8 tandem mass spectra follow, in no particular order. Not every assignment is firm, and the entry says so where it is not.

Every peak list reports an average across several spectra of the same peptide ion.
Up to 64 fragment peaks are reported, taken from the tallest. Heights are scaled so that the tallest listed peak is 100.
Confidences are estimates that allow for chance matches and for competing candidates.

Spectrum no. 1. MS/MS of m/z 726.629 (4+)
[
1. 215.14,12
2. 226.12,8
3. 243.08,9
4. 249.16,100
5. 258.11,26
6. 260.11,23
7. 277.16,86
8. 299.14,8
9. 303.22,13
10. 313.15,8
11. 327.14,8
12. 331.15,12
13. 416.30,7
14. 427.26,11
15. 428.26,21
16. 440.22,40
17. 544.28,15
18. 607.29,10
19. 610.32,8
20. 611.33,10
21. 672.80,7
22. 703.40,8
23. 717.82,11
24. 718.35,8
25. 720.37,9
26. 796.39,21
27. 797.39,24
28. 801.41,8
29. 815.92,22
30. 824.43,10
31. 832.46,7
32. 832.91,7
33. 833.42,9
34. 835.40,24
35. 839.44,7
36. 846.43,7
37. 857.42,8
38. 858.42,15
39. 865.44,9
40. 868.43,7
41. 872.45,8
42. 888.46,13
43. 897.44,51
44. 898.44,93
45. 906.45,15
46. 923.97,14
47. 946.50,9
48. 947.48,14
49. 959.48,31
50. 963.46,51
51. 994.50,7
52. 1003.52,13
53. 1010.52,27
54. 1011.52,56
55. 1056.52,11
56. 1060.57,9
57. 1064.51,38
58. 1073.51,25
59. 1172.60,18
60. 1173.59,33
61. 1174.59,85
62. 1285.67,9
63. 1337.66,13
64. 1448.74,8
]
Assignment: AAYSSGK[Methylthio]PAIGVGAGNTPVVIDETADIKR
Confidence: 0.90
Formula: C125H207N35O42S
Explained intensity: 4%
Peak labels: [(303.22, "y2 +KR"), (416.30, "y3 +I"), (703.40, "y6 +TAD"), (832.46, "y7 +E"), (947.48, "y8 +D"), (1060.57, "y9 +I")]

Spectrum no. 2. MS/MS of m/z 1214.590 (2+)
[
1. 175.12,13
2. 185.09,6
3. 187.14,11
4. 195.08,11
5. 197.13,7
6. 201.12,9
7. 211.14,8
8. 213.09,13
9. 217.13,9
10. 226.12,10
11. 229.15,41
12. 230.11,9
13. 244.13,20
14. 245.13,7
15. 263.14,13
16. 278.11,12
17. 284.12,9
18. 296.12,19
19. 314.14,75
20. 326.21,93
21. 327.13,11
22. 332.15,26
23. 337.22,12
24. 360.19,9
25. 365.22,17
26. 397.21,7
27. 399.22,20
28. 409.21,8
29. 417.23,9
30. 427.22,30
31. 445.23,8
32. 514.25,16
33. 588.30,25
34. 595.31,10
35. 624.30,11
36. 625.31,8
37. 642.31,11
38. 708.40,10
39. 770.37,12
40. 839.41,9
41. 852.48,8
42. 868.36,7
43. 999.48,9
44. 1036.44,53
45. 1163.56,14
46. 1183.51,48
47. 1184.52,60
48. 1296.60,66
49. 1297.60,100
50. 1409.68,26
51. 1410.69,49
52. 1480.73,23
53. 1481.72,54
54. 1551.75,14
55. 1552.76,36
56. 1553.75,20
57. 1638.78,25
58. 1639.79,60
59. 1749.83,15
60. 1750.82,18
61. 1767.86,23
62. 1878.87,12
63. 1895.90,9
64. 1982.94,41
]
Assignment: ETTISQQSAAILFCVEGDATLCK
Confidence: 0.60
Peak labels: [(1553.75, "y15"), (332.15, "b3 +ETT"), (445.23, "b4 +I"), (1750.82, "y17-H2O"), (1878.87, "y18-H2O"), (213.09, "b2-H2O"), (314.14, "b3-H2O"), (427.22, "b4-H2O"), (514.25, "b5-H2O"), (642.31, "b6-H2O"), (770.37, "b7-H2O"), (999.48, "b10-H2O"), (417.23, "a4")]

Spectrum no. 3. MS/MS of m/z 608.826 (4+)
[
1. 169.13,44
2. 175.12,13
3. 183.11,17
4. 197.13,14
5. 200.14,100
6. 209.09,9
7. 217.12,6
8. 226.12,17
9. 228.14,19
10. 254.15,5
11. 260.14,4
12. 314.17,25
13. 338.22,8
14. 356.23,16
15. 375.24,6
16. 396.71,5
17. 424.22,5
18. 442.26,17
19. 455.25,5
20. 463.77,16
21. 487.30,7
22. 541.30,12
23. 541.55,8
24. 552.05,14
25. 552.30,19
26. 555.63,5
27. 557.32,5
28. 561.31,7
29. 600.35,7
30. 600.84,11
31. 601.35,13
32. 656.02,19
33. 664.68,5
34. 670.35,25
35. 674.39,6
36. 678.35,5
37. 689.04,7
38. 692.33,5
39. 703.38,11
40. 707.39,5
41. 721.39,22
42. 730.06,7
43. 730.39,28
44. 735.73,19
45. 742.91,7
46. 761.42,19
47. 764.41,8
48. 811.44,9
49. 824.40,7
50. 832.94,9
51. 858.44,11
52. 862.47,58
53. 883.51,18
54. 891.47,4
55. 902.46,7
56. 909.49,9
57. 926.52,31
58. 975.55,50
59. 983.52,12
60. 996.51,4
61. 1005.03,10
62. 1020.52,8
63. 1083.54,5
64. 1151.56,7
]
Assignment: NIPVGST[Carbamyl]VHNVEMKPGKGGQLAR
Confidence: 0.90
Formula: C103H174N34O32S
Explained intensity: 35%
Peak labels: [(175.12, "y1 +R"), (487.30, "y4 +QLA"), (601.35, "y6 +GG"), (883.51, "y9 +PGK"), (442.26, "y9++"), (742.91, "y14++"), (541.30, "y15+++ +H"), (1005.03, "y19++"), (670.35, "y19+++"), (703.38, "y20+++ +V"), (735.73, "y21+++ +P"), (552.05, "y21++++"), (228.14, "b2 +NI"), (811.44, "b8"), (996.51, "y19-NH3++"), (200.14, "a2"), (254.15, "internal PVG"), (552.30, "y21++++ isotope")]

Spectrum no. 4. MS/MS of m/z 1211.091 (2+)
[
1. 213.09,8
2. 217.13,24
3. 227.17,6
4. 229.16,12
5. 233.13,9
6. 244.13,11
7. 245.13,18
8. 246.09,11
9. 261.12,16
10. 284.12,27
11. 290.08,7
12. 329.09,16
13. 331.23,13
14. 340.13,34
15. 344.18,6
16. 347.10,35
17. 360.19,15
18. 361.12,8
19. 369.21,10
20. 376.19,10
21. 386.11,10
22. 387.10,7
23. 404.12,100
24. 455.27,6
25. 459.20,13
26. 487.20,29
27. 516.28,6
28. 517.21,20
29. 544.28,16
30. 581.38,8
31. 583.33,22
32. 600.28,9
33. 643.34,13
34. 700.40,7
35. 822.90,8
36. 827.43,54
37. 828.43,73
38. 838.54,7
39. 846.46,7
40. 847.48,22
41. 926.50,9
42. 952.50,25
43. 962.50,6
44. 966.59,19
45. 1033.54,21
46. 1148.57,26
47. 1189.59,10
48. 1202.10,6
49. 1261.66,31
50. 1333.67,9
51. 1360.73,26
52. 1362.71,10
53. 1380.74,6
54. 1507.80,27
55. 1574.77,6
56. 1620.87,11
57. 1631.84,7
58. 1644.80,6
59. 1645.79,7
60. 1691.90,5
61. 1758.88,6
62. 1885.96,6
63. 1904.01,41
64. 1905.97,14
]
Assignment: DM[Carboxy]GGLPDALFVIDADHEHIAIK
Confidence: 0.99
Formula: C107H165N27O35S
Explained intensity: 33%
Peak labels: [(331.23, "y3 +AIK"), (581.38, "y5 +HI"), (847.48, "y7 +HE"), (962.50, "y8 +D"), (1033.54, "y9 +A"), (1148.57, "y10 +D"), (1261.66, "y11 +I"), (1360.73, "y12 +V"), (1507.80, "y13 +F"), (1620.87, "y14 +L"), (1691.90, "y15 +A"), (846.46, "y15++"), (1904.01, "y17 +PD"), (952.50, "y17++"), (1885.96, "y17-H2O"), (387.10, "b4-H2O"), (1202.10, "p-H2O++"), (284.12, "internal PDA"), (290.08, "internal M[Carboxy]GG"), (544.28, "internal PDALF"), (643.34, "internal PDALFV")]

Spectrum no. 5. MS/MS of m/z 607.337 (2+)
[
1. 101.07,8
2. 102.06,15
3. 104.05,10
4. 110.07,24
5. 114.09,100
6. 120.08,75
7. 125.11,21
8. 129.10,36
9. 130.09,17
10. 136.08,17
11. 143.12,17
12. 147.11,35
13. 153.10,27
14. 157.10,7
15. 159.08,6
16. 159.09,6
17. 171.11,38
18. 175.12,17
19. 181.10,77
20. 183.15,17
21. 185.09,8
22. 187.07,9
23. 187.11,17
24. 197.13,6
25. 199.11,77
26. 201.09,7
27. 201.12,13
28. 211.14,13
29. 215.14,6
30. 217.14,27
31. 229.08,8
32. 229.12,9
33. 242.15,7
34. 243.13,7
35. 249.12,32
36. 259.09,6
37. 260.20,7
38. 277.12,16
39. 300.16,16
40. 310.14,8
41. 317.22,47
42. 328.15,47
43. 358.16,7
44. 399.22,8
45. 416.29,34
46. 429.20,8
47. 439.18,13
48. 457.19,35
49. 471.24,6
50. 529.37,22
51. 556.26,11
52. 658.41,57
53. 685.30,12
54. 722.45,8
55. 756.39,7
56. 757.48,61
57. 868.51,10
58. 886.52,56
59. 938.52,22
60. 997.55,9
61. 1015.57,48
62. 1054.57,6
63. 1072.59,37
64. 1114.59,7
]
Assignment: [Acetyl]-VGEEVEIVGIK
Confidence: 0.99
Formula: C54H92N12O19
Explained intensity: 71%
Peak labels: [(147.11, "y1 +K"), (260.20, "y2 +I"), (317.22, "y3 +G"), (416.29, "y4 +V"), (529.37, "y5 +I"), (658.41, "y6 +E"), (757.48, "y7 +V"), (886.52, "y8 +E"), (1015.57, "y9 +E"), (1072.59, "y10 +G"), (199.11, "b2 +[Acetyl]-VG"), (328.15, "b3 +E"), (457.19, "b4 +E"), (556.26, "b5 +V"), (685.30, "b6 +E"), (129.10, "y1-H2O"), (130.09, "y1-NH3"), (868.51, "y8-H2O"), (997.55, "y9-H2O"), (1054.57, "y10-H2O"), (181.10, "b2-H2O"), (310.14, "b3-H2O"), (439.18, "b4-H2O"), (114.09, "a1"), (171.11, "a2"), (300.16, "a3"), (429.20, "a4"), (157.10, "internal VG"), (159.08, "internal GE-CO"), (187.07, "internal GE"), (201.12, "internal EV-CO"), (215.14, "internal EI-CO"), (229.12, "internal EV"), (243.13, "internal EI"), (259.09, "internal EE"), (358.16, "internal EEV"), (399.22, "internal EIVG"), (471.24, "internal EVEI"), (102.06, "Imm-E")]

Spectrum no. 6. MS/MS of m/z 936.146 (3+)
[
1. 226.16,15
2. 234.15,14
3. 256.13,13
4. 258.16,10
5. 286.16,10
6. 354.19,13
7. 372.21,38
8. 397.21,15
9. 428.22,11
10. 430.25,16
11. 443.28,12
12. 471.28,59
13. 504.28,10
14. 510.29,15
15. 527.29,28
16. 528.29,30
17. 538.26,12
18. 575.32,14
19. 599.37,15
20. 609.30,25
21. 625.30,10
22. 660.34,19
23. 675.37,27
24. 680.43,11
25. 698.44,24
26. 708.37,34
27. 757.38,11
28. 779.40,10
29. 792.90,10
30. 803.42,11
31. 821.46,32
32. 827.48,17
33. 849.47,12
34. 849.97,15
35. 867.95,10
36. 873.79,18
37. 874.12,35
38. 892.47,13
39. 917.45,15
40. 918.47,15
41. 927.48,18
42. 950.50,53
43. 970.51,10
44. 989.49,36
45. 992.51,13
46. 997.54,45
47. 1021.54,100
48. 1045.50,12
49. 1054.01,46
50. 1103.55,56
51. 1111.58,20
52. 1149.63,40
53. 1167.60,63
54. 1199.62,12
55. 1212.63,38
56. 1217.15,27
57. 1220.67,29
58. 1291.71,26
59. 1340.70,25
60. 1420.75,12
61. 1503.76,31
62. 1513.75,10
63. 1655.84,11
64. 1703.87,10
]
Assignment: MGIARAYK[Carboxy]APSLYQTNPNYILYSK
Confidence: 0.90
Formula: C128H196N32O37S
Explained intensity: 26%
Peak labels: [(234.15, "y2 +SK"), (397.21, "y3 +Y"), (510.29, "y4 +L"), (997.54, "y8"), (1111.58, "y9 +N"), (1212.63, "y10 +T"), (1340.70, "y11 +Q"), (1503.76, "y12 +Y"), (1703.87, "y14 +SL"), (1103.55, "b10"), (892.47, "y15-NH3++"), (927.48, "y16-H2O++"), (918.47, "b8-NH3"), (989.49, "b9-NH3"), (256.13, "internal APS"), (428.22, "internal K[Carboxy]APS"), (504.28, "internal NYIL")]

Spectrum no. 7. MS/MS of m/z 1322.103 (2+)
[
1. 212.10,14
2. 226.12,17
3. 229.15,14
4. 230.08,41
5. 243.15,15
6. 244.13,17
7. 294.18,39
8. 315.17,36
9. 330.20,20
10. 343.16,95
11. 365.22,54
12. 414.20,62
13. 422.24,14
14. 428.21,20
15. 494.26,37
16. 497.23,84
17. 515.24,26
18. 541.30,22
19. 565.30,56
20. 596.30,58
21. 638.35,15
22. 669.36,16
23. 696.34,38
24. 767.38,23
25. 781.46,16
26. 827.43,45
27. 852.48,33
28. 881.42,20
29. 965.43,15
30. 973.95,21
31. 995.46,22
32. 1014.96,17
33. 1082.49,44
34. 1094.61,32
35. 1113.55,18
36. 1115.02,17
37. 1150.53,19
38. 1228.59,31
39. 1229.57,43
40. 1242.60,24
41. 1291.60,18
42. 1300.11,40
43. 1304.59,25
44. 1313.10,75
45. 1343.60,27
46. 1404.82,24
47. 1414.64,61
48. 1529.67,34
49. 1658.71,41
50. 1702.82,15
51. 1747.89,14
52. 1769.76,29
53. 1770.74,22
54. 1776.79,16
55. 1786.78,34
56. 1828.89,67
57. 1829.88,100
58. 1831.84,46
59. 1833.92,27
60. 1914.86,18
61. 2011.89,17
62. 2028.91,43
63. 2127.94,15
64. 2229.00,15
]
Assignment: D[Carboxy]AIATVNKQEDANFSNNAMAEAFK
Confidence: 0.99
Formula: C111H171N31O42S
Explained intensity: 44%
Peak labels: [(294.18, "y2 +FK"), (365.22, "y3 +A"), (494.26, "y4 +E"), (565.30, "y5 +A"), (696.34, "y6 +M"), (767.38, "y7 +A"), (881.42, "y8 +N"), (995.46, "y9 +N"), (1082.49, "y10 +S"), (1343.60, "y12 +NF"), (1529.67, "y14 +DA"), (1658.71, "y15 +E"), (1786.78, "y16 +Q"), (1914.86, "y17 +K"), (2028.91, "y18 +N"), (1014.96, "y18++"), (1115.02, "y20++ +TV"), (1150.53, "y21++ +A"), (1242.60, "y23++ +AI"), (1229.57, "b11"), (1414.64, "b13 +AN"), (1769.76, "y16-NH3"), (2011.89, "y18-NH3"), (965.43, "b18-H2O++"), (1313.10, "p-H2O++"), (243.15, "internal NK"), (315.17, "internal TVN"), (1770.74, "y16-NH3 isotope")]

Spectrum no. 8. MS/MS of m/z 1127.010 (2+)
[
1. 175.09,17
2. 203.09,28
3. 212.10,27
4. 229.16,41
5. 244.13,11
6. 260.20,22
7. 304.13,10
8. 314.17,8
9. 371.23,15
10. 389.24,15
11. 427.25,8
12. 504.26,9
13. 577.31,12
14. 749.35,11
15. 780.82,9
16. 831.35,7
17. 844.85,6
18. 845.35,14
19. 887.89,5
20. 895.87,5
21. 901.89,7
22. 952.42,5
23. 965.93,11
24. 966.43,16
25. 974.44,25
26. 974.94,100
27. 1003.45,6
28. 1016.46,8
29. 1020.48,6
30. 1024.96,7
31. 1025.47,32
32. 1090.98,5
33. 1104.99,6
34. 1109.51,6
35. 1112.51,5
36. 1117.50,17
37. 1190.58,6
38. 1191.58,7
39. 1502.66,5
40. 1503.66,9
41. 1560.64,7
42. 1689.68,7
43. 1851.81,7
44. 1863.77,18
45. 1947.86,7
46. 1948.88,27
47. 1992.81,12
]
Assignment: AMTPGCTVQACGLRDNMDELK
Confidence: 0.90
Formula: C90H153N27O32S4
Explained intensity: 23%
Peak labels: [(260.20, "y2 +LK"), (389.24, "y3 +E"), (504.26, "y4 +D"), (749.35, "y6 +NM"), (1020.48, "y8 +RD"), (1190.58, "y10 +GL"), (203.09, "b2 +AM"), (304.13, "b3 +T"), (371.23, "y3-H2O"), (1003.45, "y8-NH3"), (175.09, "a2"), (1191.58, "y10 isotope")]

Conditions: Origin (species): Escherichia coli. Fragmentation by HCD.